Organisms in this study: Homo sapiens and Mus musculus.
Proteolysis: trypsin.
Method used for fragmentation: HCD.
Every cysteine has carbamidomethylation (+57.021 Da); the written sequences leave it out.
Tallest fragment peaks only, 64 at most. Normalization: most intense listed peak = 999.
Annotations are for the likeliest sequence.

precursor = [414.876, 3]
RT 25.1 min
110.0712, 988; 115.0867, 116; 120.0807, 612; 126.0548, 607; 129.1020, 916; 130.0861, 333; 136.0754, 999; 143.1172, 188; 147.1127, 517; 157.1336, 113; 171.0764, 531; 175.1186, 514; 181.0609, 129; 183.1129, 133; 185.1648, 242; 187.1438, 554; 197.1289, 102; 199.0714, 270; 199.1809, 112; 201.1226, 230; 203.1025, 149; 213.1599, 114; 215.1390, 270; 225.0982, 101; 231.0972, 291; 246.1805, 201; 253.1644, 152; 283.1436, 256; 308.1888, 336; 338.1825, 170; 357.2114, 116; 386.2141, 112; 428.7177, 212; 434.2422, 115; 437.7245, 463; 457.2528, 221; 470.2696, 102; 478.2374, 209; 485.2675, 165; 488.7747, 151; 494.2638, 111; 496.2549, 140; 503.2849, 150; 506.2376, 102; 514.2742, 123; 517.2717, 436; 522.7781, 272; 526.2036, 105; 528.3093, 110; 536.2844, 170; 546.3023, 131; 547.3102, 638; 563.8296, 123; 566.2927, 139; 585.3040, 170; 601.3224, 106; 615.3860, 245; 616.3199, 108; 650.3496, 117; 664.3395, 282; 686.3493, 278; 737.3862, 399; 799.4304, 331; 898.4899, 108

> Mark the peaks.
[(110.0712, "imm H"), (129.1020, "y1-H2O"), (120.0807, "imm F"), (171.0764, "a2"), (147.1127, "y1"), (437.7245, "y7++"), (737.3862, "y6"), (130.0861, "y1-NH3"), (522.7781, "y9++"), (199.0714, "b2"), (428.7177, "y7-H2O++"), (478.2374, "a5"), (246.1805, "y2"), (338.1825, "internal LHS"), (485.2675, "y4-H2O"), (503.2849, "y4"), (566.2927, "y10++"), (181.0609, "b2-H2O"), (650.3496, "y5"), (357.2114, "y3-NH3"), (494.2638, "y8++"), (506.2376, "b5")]

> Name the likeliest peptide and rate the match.
[Glu->pyro-Glu]-ESGLHSFEQVK (fairly confident)

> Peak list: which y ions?
y1, y2, y4, y5, y6, y7, y8, y9 and y10.

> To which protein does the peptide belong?
Long-chain-fatty-acid--CoA ligase 6 (ACSL6, Q9UKU0, Homo sapiens), residues 644 to 654; it is shared, with other genes numbering 1.